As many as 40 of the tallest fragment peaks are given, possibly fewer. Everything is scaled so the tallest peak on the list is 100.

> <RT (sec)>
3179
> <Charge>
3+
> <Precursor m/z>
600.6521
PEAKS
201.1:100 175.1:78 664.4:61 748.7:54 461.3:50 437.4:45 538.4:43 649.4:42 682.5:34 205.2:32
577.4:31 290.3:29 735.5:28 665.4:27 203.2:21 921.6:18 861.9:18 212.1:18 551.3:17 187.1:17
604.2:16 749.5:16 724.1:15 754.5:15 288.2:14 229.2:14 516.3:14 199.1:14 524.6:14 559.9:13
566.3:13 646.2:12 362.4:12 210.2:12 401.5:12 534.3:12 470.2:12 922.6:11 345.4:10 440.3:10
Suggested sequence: (+304.21)-GVSTVIDAASGTFDR
Certainty: 99%
Molecular formula: C70[13C]7H126N21[15N]O27; Calculated mass: 1798.9368 Da; Precursor error: -1.3 ppm; Bond coverage: 11 of 14; Protein: BCAS3 microtubule associated cell migration factor (Bcas3, A0A8I6GK77)
Annotation:
m/z 175.1: y1
m/z 290.3: y2
m/z 362.4: b1
m/z 437.4: y3
m/z 461.3: b2
m/z 470.2: y9(2+)
m/z 524.6: b8(2+)
m/z 538.4: y4
m/z 559.9: b9(2+)
m/z 649.4: b4
m/z 682.5: y6
m/z 748.7: b5

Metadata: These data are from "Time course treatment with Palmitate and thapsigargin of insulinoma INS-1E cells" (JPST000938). Species: Rattus rattus. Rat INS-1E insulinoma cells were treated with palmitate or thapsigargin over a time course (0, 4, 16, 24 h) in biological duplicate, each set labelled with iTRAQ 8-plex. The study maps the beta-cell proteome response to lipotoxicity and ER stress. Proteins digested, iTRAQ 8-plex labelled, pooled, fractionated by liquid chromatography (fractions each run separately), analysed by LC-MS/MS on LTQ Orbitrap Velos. The sample: material: INS-1E insulinoma cells; strain: INS-1E. The enzyme used for digestion was trypsin. The fragmentation method was CID, and the measurements were made on LTQ Orbitrap Velos. Fragments were measured at unit resolution, so match them within 0.5 m/z.